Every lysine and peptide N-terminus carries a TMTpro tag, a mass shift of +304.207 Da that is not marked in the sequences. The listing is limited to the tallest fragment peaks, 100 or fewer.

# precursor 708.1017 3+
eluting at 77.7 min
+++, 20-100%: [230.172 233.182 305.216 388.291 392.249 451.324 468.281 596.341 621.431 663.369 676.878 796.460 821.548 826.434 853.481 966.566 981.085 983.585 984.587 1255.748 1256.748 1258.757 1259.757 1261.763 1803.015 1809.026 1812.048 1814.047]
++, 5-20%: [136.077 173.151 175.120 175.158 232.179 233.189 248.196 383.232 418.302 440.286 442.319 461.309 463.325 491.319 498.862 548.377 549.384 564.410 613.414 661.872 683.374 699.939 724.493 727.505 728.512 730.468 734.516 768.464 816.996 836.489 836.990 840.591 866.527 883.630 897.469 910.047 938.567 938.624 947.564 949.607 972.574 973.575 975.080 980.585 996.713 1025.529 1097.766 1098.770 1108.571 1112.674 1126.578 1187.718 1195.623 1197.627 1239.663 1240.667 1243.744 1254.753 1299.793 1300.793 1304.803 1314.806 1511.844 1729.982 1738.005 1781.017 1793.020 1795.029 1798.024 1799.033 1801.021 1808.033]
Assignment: SVGDYAQTLKK
Certainty: secure, 99%
Modifications: only the fixed ones
Elemental formula: C77[13C]21H163N17[15N]6O27
Calculated monoisotopic mass: 2121.2615 Da
Mass error: +10.2 ppm
Intensity explained: 27%
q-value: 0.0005
Measured neutral mass: 2121.283 Da
Order not shown by the fragments: G3-D4
Fragment ions:
m/z 136.08: imm(Y)
m/z 305.22: cleaved tag
m/z 392.25: b1
m/z 442.32: y2²⁺
m/z 451.32: y1
m/z 463.33: a2
m/z 491.32: b2
m/z 498.86: y3²⁺
m/z 549.38: y4²⁺
m/z 613.41: y5²⁺
m/z 663.37: b4
m/z 730.47: y7²⁺
m/z 826.43: b5
m/z 836.49: b10²⁺
m/z 836.99: b10²⁺ 13C
m/z 883.63: y2
m/z 897.47: b6
m/z 996.71: y3
m/z 1025.53: b7
m/z 1097.77: y4
m/z 1098.77: y4 13C
m/z 1108.57: b8-H2O
m/z 1126.58: b8
m/z 1239.66: b9
m/z 1240.67: b9 13C

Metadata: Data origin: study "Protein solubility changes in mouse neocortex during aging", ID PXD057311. Sample from Mus musculus. The sample: run type: fraction series; material: neocortex; fraction: basic pH fraction 20. The enzyme used for digestion was trypsin. Acquisition: HCD on Orbitrap Exploris 480.